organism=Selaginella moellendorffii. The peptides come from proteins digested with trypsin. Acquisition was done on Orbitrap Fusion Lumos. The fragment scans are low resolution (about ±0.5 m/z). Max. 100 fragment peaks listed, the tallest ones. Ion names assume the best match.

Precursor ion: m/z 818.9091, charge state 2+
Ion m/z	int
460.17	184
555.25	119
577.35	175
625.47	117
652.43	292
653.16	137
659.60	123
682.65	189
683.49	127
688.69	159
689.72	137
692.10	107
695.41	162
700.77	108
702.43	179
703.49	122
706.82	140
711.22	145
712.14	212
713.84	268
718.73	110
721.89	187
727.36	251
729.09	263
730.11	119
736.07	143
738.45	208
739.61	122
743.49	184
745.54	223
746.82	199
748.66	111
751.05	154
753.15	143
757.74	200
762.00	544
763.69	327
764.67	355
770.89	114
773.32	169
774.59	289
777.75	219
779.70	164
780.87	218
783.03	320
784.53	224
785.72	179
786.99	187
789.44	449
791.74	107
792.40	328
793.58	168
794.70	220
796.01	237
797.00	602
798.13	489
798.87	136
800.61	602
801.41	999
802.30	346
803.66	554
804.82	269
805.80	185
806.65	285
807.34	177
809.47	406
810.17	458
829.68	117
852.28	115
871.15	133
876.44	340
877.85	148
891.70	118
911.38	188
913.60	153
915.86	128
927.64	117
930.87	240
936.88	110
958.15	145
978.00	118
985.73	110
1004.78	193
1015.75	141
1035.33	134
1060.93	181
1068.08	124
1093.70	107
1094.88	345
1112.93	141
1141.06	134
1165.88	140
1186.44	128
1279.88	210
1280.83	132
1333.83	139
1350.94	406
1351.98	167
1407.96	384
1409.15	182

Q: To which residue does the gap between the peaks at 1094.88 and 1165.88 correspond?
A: They sit 71.00 apart, and that matches alanine (A) (residue mass 71.04).

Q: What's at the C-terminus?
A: N = asparagine.

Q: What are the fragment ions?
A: 745.54 = b8-H2O; 763.69 = b8; 810.17 = parent-H2O 2+; 1094.88 = b11; 1165.88 = b12; 1279.88 = b13; 1280.83 = b13 isotope; 1333.83 = b14-NH3; 1350.94 = b14; 1351.98 = b14 isotope; 1407.96 = b15; 1409.15 = b15 isotope

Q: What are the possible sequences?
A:
* LTHTGPGVLSMANAGPN | 98%

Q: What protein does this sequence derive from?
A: Peptidyl-prolyl cis-trans isomerase (SELMODRAFT_229229, D8SU63), residues 154 to 170 (not unique: other genes encoding it, 1).

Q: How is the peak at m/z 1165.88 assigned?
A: Identity of m/z 1165.88: b12 - the first 12 residues (LTHTGPGVLSMA), charge 1+.